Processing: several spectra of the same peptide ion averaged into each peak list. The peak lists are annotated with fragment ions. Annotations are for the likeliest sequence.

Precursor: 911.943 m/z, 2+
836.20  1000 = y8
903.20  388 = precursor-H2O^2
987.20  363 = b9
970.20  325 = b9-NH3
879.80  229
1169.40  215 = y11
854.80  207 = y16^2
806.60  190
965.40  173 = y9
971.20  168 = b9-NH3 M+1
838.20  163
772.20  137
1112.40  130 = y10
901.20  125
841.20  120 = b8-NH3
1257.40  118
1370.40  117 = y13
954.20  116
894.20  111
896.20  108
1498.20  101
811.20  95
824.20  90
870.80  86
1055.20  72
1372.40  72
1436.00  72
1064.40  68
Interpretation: NPLQNSGFEPGAFM(+15.99)GLK (99%)
Modifications: oxidation on M14
Formula: C81H123N21O25S
Cleavages seen: 6 of 16

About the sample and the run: Sample from Danio rerio. MS2 fragmentation method: CID. Fragment tolerance: 0.5 m/z.